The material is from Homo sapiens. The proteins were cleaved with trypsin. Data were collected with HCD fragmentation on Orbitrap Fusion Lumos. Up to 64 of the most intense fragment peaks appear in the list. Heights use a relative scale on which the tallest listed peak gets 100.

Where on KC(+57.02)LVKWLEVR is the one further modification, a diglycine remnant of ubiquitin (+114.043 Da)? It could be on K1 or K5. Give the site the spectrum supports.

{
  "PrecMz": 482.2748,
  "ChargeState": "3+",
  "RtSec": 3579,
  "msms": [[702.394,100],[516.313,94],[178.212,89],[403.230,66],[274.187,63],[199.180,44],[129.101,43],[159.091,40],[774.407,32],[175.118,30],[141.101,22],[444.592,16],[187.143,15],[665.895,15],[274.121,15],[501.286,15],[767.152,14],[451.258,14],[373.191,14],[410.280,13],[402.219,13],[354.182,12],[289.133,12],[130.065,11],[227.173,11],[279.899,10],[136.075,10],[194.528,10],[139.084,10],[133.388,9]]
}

The residue carrying it is K5: KC(+57.02)LVK(+114.04)WLEVR. The assignment to K5 agrees with b(2) at 289.133, b(3) at 402.219 and b(4) at 501.286, while the assignment to K1 does not.

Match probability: 99%
Marked peaks:
y(1)	175.12
y(2)	274.19
y(3)	403.23
y(4)	516.31
y(5)	702.39
b(2)	289.13
b(3)	402.22
b(4)	501.29
int. C(+57.02)L	274.12
int. C(+57.02)LV	373.19
immonium W	159.09